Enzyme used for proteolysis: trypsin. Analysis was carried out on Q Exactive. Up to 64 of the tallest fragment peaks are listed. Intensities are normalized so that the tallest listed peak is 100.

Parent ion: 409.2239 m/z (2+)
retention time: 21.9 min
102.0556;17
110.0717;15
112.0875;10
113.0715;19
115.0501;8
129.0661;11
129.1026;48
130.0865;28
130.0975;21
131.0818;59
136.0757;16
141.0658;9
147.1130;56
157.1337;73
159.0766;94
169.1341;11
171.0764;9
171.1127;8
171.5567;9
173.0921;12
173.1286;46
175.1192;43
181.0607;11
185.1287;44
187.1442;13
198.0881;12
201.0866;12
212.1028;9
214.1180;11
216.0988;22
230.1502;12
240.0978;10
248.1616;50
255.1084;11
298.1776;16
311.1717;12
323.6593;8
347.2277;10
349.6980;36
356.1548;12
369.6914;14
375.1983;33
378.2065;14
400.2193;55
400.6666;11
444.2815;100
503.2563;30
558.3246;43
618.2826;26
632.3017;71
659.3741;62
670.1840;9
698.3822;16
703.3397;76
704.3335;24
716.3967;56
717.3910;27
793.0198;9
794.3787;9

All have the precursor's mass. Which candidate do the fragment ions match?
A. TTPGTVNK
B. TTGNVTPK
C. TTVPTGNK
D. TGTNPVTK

D = TGTNPVTK.

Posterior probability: 99%
Annotated peaks: 129.1026 y1-18 | 130.0865 y1-17 | 131.0818 a2 | 141.0658 b2-18 | 147.1130 y1 | 159.0766 b2 | 198.0881 int(TN-18) | 212.1028 int(NP) | 216.0988 int(TN) | 230.1502 y2-18 | 248.1616 y2 | 298.1776 int(PVT) | 311.1717 int(NPV) | 347.2277 y3 | 349.6980 y7-18(2+) | 356.1548 b4-18 | 400.2193 p-18(2+) | 444.2815 y4 | 558.3246 y5 | 659.3741 y6 | 698.3822 y7-18 | 716.3967 y7 | 717.3910 y7 iso1